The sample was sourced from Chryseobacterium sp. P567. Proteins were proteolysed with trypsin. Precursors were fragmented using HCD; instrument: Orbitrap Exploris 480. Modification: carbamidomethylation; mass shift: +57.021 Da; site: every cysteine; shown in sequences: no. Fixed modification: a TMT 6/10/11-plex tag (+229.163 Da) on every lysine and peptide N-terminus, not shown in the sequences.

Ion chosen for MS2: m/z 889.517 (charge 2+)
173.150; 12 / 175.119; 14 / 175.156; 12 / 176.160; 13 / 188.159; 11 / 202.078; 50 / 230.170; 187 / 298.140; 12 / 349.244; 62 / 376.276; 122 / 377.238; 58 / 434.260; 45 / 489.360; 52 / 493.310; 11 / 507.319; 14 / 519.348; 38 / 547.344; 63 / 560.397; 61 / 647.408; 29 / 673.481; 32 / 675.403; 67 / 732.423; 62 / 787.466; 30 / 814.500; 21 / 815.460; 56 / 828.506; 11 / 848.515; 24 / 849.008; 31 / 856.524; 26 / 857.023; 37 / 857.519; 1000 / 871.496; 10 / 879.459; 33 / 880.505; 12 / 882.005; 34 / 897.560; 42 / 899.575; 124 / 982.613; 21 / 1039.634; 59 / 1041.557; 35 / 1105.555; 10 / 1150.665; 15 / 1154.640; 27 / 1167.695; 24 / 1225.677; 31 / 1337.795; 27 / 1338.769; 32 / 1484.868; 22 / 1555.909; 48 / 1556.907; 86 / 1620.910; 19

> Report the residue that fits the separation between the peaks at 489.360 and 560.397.
The two peaks differ by 71.037; this matches alanine (A), residue mass 71.037.

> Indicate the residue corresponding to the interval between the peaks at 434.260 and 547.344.
Between the peaks lies a gap of 113.084, matching leucine or isoleucine (L/I), for which the residue mass is 113.084.

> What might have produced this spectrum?
FGLQGM[Oxidation]PEIALK
Match confidence: almost certain

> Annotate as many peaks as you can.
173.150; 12 ? / 175.119; 14 ? / 175.156; 12 ? / 176.160; 13 ? / 188.159; 11 ? / 202.078; 50 ? / 230.170; 187 tag ion / 298.140; 12 ? / 349.244; 62 a1 / 376.276; 122 y1 / 377.238; 58 b1 / 434.260; 45 b2 / 489.360; 52 y2 / 493.310; 11 ? / 507.319; 14 ? / 519.348; 38 a3 / 547.344; 63 b3 / 560.397; 61 y3 / 647.408; 29 a4 / 673.481; 32 y4 / 675.403; 67 b4 / 732.423; 62 b5 / 787.466; 30 ? / 814.500; 21 ? / 815.460; 56 b6-CH4SO / 828.506; 11 ? / 848.515; 24 ? / 849.008; 31 ? / 856.524; 26 ? / 857.023; 37 ? / 857.519; 1000 precursor-CH4SO 2+ / 871.496; 10 ? / 879.459; 33 b6 / 880.505; 12 precursor-H2O 2+ / 882.005; 34 ? / 897.560; 42 ? / 899.575; 124 y6 / 982.613; 21 y7-CH4SO / 1039.634; 59 y8-CH4SO / 1041.557; 35 b8-CH4SO / 1105.555; 10 b8 / 1150.665; 15 ? / 1154.640; 27 b9-CH4SO / 1167.695; 24 y9-CH4SO / 1225.677; 31 b10-CH4SO / 1337.795; 27 y11-CH4SO / 1338.769; 32 b11-CH4SO / 1484.868; 22 ? / 1555.909; 48 ? / 1556.907; 86 ? / 1620.910; 19 ?

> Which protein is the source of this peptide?
SRPBCC family protein (EG352_08975, A0A1Z3W347, Chryseobacterium indologenes), residues 47 to 58 (other genes whose proteins hold it: 4).

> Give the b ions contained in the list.
b1, b2, b3, b4, b5, b6 and b8.

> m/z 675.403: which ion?
m/z 675.403 = b4; the first 4 residues (FGLQ), charge 1+.

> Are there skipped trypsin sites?
None present.